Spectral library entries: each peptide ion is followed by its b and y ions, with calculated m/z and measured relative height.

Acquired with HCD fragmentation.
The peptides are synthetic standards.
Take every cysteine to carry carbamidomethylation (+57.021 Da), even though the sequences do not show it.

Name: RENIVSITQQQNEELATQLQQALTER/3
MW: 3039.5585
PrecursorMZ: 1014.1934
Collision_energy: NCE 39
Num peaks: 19
175.119 999 y1
304.162 123 y2
405.209 373 y3
513.278 275 b4
518.293 285 y4
589.330 435 y5
612.346 749 b5
699.378 463 b6
717.389 354 y6
812.462 412 b7
845.448 502 y7
913.510 199 b8
958.532 592 y8
1041.569 330 b9
1086.590 415 y9
1169.627 375 b10
1187.638 517 y10
1258.675 477 y11
1371.759 242 y12

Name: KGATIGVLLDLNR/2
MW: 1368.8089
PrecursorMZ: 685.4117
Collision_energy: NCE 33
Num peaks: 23
175.119 220 y1
186.124 85 b2
257.161 199 b3
289.162 50 y2
358.208 144 b4
402.246 592 y3
471.293 220 b5
517.273 146 y4
528.314 53 b6
627.382 132 b7
630.357 205 y5
740.466 66 b8
743.441 405 y6
842.509 165 y7
853.551 33 b9
899.531 999 y8
968.578 92 b10
1012.615 311 y9
1081.662 10 b11
1113.663 182 y10
1184.700 103 y11
1195.704 9 b12
1241.721 290 y12

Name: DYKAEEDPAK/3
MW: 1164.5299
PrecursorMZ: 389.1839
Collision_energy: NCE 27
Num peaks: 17
147.113 288 y1
158.105 212 y3²⁺
215.618 34 y4²⁺
218.150 195 y2
279.098 29 b2
315.203 999 y3
407.193 26 b3
430.230 158 y4
444.227 174 y8²⁺
478.230 79 b4
525.759 51 y9²⁺
559.272 86 y5
607.272 136 b5
688.315 61 y6
736.315 59 b6
759.352 173 y7
851.342 28 b7

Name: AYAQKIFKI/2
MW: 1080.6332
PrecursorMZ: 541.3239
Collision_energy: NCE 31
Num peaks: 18
132.102 105 y1
235.108 824 b2
260.197 325 y2
306.145 173 b3
407.265 230 y3
424.274 294 y7²⁺
434.203 93 b4
475.777 35 b8²⁺
505.805 325 y8²⁺
520.349 125 y4
562.298 82 b5
648.444 302 y5
675.382 281 b6
776.503 213 y6
822.451 271 b7
847.540 999 y7
950.546 45 b8
1010.603 51 y8

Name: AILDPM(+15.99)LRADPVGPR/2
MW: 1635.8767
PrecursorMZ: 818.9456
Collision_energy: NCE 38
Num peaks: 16
175.119 40 y1
185.128 64 b2
272.172 21 y2
298.213 9 b3
329.193 30 y3
413.239 10 b4
428.262 7 y4
434.243 7 y8²⁺
490.785 24 y9²⁺
510.292 2 b5
525.314 999 y5
605.318 16 b11²⁺
612.830 87 y11²⁺
640.341 16 y6
711.378 30 y7
1112.577 24 b10